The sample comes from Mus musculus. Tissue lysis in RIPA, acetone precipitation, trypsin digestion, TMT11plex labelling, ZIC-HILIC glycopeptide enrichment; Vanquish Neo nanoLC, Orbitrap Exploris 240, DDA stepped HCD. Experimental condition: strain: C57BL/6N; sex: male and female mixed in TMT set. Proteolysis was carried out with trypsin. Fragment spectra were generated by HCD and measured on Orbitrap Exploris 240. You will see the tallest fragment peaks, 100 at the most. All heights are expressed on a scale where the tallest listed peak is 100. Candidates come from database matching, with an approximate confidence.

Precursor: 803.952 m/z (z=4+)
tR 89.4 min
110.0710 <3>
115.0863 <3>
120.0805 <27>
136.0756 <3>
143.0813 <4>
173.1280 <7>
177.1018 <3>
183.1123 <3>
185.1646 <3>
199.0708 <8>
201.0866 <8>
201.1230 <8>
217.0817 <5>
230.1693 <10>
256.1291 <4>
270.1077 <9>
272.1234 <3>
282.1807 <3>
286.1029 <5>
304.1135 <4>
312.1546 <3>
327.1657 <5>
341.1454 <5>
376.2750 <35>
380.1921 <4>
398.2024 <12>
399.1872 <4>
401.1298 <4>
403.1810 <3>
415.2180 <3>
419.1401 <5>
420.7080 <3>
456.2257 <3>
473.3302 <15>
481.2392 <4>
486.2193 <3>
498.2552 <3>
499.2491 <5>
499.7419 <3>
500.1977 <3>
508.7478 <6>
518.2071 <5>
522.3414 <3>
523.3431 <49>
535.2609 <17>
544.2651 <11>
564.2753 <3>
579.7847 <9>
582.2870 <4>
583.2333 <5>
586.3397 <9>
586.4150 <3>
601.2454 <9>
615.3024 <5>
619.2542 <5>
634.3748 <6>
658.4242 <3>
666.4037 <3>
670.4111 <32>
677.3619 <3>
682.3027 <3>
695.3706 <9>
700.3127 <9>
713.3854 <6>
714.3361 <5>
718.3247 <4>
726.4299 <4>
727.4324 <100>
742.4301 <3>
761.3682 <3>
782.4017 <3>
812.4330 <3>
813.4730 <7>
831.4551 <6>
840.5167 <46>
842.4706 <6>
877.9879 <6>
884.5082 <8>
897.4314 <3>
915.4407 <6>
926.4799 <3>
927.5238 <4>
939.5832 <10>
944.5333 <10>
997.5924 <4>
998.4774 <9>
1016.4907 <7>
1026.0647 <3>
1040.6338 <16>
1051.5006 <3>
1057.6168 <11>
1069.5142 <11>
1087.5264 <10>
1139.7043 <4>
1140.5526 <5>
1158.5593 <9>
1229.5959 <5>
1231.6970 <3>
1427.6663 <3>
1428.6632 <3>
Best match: (tmt)-NLEPENLSK(tmt)AEAVQSFLAFIQHLR [0.90]
PTMs: a TMT 6/10/11-plex tag on the N-terminus and a TMT 6/10/11-plex tag on K9
Chemical formula: C140[13C]8H236N36[15N]2O41
Monoisotopic mass: 3211.7759 Da
Cleavages seen: 12 of 23
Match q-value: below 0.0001
Protein: Microsomal triglyceride transfer protein large subunit (Mttp, O08601)
Measured neutral mass: 3211.779 Da
Explained peaks: 110.0710 = immonium H; 120.0805 = immonium F; 230.1693 = tag ion; 586.3397 = b3; 666.4037 = y5; 742.4301 = b9++; 812.4330 = b5; 813.4730 = y6; 842.4706 = b11++; 877.9879 = b12++; 884.5082 = y7; 926.4799 = b6; 927.5238 = b13++; 997.5924 = y8; 1026.0647 = b15-H2O++; 1231.6970 = y10